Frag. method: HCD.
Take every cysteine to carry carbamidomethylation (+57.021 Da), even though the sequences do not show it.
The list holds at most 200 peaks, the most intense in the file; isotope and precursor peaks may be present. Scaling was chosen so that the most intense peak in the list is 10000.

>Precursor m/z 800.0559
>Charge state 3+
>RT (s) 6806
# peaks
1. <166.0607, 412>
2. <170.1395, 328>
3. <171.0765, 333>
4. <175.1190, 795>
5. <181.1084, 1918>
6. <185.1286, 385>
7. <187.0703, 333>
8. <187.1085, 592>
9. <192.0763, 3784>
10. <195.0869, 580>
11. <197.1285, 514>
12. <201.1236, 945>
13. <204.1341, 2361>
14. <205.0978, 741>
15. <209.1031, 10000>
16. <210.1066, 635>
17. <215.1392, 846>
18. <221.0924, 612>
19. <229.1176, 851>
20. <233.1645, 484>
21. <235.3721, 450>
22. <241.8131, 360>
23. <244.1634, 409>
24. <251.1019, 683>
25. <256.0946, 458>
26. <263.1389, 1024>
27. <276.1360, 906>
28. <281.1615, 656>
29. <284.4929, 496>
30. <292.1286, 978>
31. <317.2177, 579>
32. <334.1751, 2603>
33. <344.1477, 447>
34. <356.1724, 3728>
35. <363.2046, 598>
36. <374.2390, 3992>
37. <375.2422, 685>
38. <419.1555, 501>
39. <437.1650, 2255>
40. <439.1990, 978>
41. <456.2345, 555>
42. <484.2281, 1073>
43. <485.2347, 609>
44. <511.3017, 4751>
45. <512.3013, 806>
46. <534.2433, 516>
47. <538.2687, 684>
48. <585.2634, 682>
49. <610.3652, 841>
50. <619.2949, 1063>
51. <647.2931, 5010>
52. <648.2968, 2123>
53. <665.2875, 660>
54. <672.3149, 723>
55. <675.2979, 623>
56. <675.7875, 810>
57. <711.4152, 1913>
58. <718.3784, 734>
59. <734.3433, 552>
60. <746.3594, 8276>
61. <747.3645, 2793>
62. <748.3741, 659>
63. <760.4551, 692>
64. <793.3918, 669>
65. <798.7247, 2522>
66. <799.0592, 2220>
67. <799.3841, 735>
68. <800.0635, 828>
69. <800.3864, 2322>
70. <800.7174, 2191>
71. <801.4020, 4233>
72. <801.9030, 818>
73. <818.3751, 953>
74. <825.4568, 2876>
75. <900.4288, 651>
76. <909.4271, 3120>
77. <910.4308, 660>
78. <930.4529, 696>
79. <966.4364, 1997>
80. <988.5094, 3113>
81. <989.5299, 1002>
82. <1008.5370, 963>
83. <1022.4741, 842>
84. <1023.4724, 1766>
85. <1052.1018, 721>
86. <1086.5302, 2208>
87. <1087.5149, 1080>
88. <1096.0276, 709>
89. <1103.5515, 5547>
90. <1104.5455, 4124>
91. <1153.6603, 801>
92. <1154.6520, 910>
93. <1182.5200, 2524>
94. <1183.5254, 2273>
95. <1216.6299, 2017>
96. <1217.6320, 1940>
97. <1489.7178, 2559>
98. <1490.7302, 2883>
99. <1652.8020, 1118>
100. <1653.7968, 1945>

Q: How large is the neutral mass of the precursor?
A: Applying (m/z − 1.00728) × 3 yields 2397.146 Da.

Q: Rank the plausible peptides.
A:
#1 AHFGAYVYGTDIDYNTVHGLGK 0.99

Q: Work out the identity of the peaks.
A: a2+ at 181.1084; y2-NH3+ at 187.1085; internal HG at 195.0869; internal TV at 201.1236; y2+ at 204.1341; internal FG at 205.0978; b2+ at 209.1031; b2+ M+1 at 210.1066; internal YG at 221.0924; internal DI at 229.1176; internal YV at 263.1389; internal FGA at 276.1360; internal GAY at 292.1286; y3+ at 317.2177; internal AYV at 334.1751; internal DID at 344.1477; b3+ at 356.1724; y4+ at 374.2390; y4+ M+1 at 375.2422; internal YGTD at 437.1650; internal FGAY at 439.1990; a5+ at 456.2345; b5+ at 484.2281; b5+ M+1 at 485.2347; y5+ at 511.3017; y5+ M+1 at 512.3013; b10++ at 534.2433; y6+ at 610.3652; a6+ at 619.2949; b6+ at 647.2931; b6+ M+1 at 648.2968; y7+ at 711.4152; b7+ at 746.3594; b7+ M+1 at 747.3645; b7+ M+2 at 748.3741; y15-NH3++ at 818.3751; y8+ at 825.4568; b8+ at 909.4271; b8+ M+1 at 910.4308; b9+ at 966.4364; y9+ at 988.5094; y10-NH3+ at 1086.5302; y10+ at 1103.5515; y10+ M+1 at 1104.5455; b11+ at 1182.5200; b11+ M+1 at 1183.5254; y11+ at 1216.6299; y11+ M+1 at 1217.6320; y14+ at 1489.7178; y14+ M+1 at 1490.7302; y15+ at 1652.8020; y15+ M+1 at 1653.7968

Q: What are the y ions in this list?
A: y2, y3, y4, y5, y6, y7, y8, y9, y10, y11, y14 and y15.

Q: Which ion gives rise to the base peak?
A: It is b2+ at m/z 209.1031: the first 2 residues (AH), charge 1+.

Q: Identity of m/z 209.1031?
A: The ion at m/z 209.1031 is b2+, corresponding to the first 2 residues (AH), charge 1+.

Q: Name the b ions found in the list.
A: b2, b3, b5, b6, b7, b8, b9, b10 and b11.